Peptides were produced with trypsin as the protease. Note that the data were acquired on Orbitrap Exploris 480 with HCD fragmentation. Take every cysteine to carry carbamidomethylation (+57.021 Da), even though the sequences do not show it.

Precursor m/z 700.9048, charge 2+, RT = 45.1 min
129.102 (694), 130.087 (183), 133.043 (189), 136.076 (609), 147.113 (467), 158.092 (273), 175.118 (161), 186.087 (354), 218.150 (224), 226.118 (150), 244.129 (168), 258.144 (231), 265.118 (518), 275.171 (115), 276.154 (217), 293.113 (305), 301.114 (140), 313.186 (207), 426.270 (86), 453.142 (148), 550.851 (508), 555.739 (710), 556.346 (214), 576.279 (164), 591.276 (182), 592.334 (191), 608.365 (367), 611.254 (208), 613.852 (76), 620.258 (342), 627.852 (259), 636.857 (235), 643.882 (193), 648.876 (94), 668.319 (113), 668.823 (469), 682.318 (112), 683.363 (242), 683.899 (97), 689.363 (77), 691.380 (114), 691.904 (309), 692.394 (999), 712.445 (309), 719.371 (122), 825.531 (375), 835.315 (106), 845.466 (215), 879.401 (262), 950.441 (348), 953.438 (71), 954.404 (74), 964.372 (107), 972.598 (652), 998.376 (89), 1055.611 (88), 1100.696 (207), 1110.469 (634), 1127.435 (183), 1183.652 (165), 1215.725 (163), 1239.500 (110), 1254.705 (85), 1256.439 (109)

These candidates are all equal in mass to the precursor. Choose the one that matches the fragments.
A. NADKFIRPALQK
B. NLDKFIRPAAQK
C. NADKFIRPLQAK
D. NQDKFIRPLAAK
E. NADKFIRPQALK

Choose C, NADKFIRPLQAK.

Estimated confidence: 0.99
What each peak is: prec-NH3(2+) = 692.394; y(1)-H2O = 129.102; y(8) = 972.598; y(9)(2+) = 550.851; y(1) = 147.113; y(7) = 825.531; y(10)(2+) = 608.365; b(2) = 186.087; y(6) = 712.445; prec-H2O(2+) = 691.904; a(2) = 158.092; b(11)(2+) = 627.852; y(2) = 218.150; b(7) = 845.466; y(5) = 556.346; LQA internal = 313.186; y(9) = 1100.696; y(11)(2+) = 643.882; b(10)(2+) = 592.334; y(1)-NH3 = 130.087; DK internal = 244.129; b(10) = 1183.652; b(5) = 576.279; y(10) = 1215.725; b(3) = 301.114; b(9) = 1055.611; b(11) = 1254.705; b(6) = 689.363